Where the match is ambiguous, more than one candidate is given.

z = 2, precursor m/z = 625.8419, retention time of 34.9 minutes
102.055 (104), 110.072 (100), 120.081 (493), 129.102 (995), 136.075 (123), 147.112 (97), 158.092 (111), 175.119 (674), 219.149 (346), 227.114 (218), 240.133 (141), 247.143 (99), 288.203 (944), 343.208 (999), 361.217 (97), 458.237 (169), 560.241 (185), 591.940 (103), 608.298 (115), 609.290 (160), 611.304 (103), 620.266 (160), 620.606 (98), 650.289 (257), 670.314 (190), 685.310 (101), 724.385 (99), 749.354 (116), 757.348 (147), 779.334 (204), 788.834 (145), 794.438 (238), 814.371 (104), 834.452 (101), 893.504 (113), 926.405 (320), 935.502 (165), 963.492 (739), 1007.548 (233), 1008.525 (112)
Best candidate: SRNVYTLEIR
P(correct): 0.90
Modifications: none
Chemical formula: C54H91N17O17
Precursor error: -6.9 ppm
Explained intensity: 36%
Bond coverage: 6 of 9
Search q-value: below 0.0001
Source protein: Titin (Ttn, A2ASS6)
Location: 34974-34983
Taxon: Mus musculus
Neutral mass: 1249.669 Da
Residues the ladder does not order: S1-R2, Y5-L7
Peak annotations:
102.055 104 imm. E
110.072 100 ?
120.081 493 ?
129.102 995 ?
136.075 123 imm. Y
147.112 97 ?
158.092 111 y(1)-17
175.119 674 y(1)
219.149 346 ?
227.114 218 b(2)-17
240.133 141 ?
247.143 99 ?
288.203 944 y(2)
343.208 999 ?
361.217 97 ?
458.237 169 ?
560.241 185 ?
591.940 103 ?
608.298 115 ?
609.290 160 ?
611.304 103 ?
620.266 160 ?
620.606 98 ?
650.289 257 ?
670.314 190 ?
685.310 101 ?
724.385 99 ?
749.354 116 ?
757.348 147 ?
779.334 204 ?
788.834 145 ?
794.438 238 y(6)
814.371 104 ?
834.452 101 b(7)
893.504 113 y(7)
926.405 320 ?
935.502 165 ?
963.492 739 b(8)
1007.548 233 y(8)
1008.525 112 ?
Further peaks fit a co-eluting peptide: VFEKDEAKFEC[Carbamidomethyl]EVSR/3 at m/z 624.96, with b(2) (247.143) | y(3) (361.217) | y(5) (650.289) | y(6) (779.334) | y(7) (926.405)

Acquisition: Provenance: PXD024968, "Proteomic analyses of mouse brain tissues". Sample origin: Mus musculus. Digestion was done with trypsin. Note that the data were acquired on Q Exactive HF with HCD fragmentation.